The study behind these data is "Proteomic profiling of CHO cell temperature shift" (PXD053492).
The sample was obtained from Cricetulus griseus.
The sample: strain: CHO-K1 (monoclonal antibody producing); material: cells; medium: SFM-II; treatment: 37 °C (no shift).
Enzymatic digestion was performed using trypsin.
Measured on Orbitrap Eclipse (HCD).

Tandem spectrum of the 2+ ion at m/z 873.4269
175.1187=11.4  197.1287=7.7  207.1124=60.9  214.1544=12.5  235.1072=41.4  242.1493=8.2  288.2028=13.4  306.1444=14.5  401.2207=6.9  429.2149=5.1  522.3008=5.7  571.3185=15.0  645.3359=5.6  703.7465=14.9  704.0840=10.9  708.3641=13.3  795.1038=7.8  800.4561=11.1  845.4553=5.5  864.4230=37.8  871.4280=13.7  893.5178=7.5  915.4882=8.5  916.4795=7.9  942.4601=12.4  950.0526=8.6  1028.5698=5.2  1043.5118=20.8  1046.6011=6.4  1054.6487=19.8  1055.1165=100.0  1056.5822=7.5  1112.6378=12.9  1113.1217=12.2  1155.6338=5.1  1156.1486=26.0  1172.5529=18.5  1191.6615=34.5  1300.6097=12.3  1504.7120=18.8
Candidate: QLGFQETAYGEFLSR (0.99)
PTMs: none; Calculated monoisotopic mass: 1744.8420 Da; Bond coverage: 9 of 14; Stretches of unproven order: Q1-L2, G3-F4, G10-E11, F12-S14
Marked peaks: 175.1187 y1 | 214.1544 a2 | 242.1493 b2 | 429.2149 b4-17 | 522.3008 y4 | 708.3641 y6 | 864.4230 precursor-18^2+ | 871.4280 y7 | 942.4601 y8 | 1043.5118 y9 | 1172.5529 y10 | 1300.6097 y11 | 1504.7120 y13